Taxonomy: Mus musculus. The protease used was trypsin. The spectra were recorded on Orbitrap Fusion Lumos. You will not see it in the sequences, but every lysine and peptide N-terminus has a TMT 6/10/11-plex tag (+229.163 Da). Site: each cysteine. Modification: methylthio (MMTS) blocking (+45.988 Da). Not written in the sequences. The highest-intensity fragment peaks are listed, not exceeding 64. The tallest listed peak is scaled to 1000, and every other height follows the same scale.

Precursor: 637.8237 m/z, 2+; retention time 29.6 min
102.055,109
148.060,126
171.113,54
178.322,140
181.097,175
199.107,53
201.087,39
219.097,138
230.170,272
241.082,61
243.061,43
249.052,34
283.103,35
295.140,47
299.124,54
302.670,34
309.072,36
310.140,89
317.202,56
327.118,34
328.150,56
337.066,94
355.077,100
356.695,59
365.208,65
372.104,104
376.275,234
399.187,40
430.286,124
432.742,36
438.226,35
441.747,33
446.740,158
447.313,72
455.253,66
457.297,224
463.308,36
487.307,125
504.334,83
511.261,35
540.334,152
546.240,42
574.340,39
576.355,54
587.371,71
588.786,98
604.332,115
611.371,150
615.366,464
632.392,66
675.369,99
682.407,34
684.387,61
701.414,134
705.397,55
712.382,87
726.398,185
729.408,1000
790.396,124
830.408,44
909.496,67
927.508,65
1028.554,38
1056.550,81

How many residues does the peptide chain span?
It has 10 residues.

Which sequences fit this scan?
- SLGQNPTEAE | confident, 99%

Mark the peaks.
b5: 729.408
b4: 615.366
intact tag: 230.170
y2: 219.097
a5: 701.414
y1: 148.060
b3: 487.307
b2: 430.286
E immonium: 102.055
internal-PTE-H2O: 310.140
b5-NH3: 712.382
b8: 1056.550
a4: 587.371
b7-H2O: 909.496
b7: 927.508
b1: 317.202
internal-PTE: 328.150
y5: 546.240
internal-PTEA: 399.187
y2-H2O: 201.087
a8: 1028.554

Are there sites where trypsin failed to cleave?
No missed sites.

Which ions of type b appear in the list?
b1, b2, b3, b4, b5, b7 and b8.

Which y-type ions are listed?
y1, y2 and y5.